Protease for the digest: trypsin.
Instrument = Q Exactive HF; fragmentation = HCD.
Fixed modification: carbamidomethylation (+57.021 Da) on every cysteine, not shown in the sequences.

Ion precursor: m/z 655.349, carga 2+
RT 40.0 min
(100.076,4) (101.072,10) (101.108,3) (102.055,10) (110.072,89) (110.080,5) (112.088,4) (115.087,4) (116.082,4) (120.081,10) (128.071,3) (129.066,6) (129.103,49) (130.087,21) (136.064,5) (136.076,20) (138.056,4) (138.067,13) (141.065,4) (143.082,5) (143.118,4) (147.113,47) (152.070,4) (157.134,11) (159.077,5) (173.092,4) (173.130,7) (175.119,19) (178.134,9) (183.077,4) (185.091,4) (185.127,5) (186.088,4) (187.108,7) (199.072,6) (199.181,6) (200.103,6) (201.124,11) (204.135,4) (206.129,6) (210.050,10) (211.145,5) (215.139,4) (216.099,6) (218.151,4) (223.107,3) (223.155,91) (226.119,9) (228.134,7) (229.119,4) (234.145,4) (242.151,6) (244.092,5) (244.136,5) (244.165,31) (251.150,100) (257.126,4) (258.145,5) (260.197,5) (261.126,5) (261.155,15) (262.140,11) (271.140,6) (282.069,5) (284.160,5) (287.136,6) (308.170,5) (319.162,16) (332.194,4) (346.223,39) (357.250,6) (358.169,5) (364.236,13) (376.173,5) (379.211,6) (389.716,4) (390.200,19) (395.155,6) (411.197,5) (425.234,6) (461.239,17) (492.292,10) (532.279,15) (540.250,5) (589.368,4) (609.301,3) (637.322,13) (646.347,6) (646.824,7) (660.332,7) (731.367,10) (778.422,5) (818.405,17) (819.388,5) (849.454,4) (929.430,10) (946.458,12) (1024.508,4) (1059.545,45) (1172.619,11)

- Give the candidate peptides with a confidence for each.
  HLLQSAQAAAGDK (almost certain, 99%)

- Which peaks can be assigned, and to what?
  b2 (251.150); a2 (223.155); immonium H (110.072); y1-H2O (129.103); y1 (147.113); y11 (1059.545); b3-H2O (346.223); y1-NH3 (130.087); y4 (390.200); y9 (818.405); y5 (461.239); y3 (319.162); y6 (532.279); b3 (364.236); y10 (946.458); y12 (1172.619); y2 (262.140); immonium Q (101.072); y8 (731.367); y10-NH3 (929.430); b4 (492.292); y7 (660.332); b8++ (425.234); int LQ (242.151); p-H2O++ (646.347); int QS (216.099); int AG (129.066); int AQA (271.140); int QSA (287.136); int AQ (200.103); int AA (143.082); int SA (159.077); b7 (778.422); int AGD (244.092); int AA-CO (115.087); b7++ (389.716); b8 (849.454); int SA-H2O (141.065); immonium K (101.108)